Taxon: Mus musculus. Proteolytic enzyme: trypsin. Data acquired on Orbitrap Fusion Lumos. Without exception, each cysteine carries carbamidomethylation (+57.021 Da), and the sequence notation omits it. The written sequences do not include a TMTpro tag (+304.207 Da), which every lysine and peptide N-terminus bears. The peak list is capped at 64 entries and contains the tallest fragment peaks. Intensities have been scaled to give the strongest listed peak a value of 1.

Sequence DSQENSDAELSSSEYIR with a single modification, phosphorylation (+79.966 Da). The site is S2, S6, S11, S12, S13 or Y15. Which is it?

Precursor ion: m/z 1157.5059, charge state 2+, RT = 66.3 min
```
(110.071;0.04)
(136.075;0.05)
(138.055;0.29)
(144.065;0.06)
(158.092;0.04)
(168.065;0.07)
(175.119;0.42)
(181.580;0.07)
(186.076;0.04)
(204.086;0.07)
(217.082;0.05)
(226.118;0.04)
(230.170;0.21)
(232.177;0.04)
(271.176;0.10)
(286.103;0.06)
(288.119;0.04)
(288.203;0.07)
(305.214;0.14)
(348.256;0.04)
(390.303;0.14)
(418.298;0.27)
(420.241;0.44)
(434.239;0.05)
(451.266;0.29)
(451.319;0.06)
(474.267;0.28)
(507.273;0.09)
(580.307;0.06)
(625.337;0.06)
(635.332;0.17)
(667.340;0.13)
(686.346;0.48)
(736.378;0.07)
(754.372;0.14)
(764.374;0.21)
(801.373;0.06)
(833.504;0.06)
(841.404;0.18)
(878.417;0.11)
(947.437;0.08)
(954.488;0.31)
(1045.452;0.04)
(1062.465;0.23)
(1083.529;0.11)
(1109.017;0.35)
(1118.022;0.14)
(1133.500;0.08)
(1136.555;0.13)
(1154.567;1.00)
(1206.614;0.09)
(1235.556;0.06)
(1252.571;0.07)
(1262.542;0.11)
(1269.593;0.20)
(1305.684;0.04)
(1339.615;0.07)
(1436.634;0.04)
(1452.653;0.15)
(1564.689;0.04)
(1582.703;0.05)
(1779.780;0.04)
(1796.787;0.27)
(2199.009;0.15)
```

Modification at S6 explains b3 at 635.332, b4 at 764.374 and b5 at 878.417; modification at S2 does not. Placement on S6 fits y8 at 954.488, y10 at 1154.567 and y11 at 1269.593; placement on S11 does not. The assignment to S6 agrees with y8 at 954.488, y10 at 1154.567 and y11 at 1269.593, while the assignment to S12 does not. With the modification at S6, the peptide reads DSQENS(+79.97)DAELSSSEYIR.

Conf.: almost certain
Assignments:
136.075 → imm(Y)
158.092 → y1-NH3
175.119 → y1
217.082 → internal SE
271.176 → y2-NH3
288.203 → y2
305.214 → cleaved tag
420.241 → b1
434.239 → y3-NH3
451.266 → y3
507.273 → b2
580.307 → y4
635.332 → b3
667.340 → y5
736.378 → a4
754.372 → y6
764.374 → b4
841.404 → y7
878.417 → b5
947.437 → b6-H3PO4
954.488 → y8
1062.465 → b7-H3PO4
1083.529 → y9
1133.500 → b8-H3PO4
1136.555 → y10-H2O
1154.567 → y10
1252.571 → y11-NH3
1262.542 → b9-H3PO4
1269.593 → y11
1452.653 → y13-H3PO4
1796.787 → y16-H3PO4